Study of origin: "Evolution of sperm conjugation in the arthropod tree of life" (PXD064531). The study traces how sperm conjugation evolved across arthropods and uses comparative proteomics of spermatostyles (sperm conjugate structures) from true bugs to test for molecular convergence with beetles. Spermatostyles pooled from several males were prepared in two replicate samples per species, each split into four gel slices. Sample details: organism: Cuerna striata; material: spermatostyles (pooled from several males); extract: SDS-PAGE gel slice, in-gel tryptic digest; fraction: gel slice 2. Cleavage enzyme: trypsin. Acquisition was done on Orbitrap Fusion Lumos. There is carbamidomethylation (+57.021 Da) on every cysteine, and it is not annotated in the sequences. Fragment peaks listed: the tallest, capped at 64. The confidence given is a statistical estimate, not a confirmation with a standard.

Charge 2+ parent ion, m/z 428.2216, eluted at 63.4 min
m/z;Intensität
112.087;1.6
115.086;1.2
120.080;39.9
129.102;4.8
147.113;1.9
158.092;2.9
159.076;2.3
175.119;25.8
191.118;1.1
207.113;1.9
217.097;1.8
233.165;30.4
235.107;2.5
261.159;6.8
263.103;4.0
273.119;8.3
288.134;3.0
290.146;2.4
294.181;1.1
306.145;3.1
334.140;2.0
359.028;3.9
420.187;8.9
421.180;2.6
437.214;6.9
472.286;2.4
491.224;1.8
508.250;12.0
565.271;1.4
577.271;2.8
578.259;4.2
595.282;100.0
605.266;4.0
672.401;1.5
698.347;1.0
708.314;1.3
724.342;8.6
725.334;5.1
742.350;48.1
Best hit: IFSAFDR - secure
Formula: C40H58N10O11 | Calculated mass: 854.4287 Da | Intensity explained: 91% | Neutral mass: 854.429 Da | Residues whose order the peaks leave open: none
Peak annotations: immonium R-NH3 at 112.09; immonium F at 120.08; y1-NH3 at 158.09; SA internal at 159.08; y1 at 175.12; FS-CO internal at 207.11; FS-H2O internal at 217.10; a2 at 233.17; FS internal at 235.11; b2 at 261.16; FD internal at 263.10; y2-NH3 at 273.12; FSA-H2O internal at 288.13; y2 at 290.15; FSA internal at 306.15; AFD internal at 334.14; y3-NH3 at 420.19; y3 at 437.21; y4-NH3 at 491.22; y4 at 508.25; y5-H2O at 577.27; y5-NH3 at 578.26; y5 at 595.28; y6-H2O at 724.34; y6 at 742.35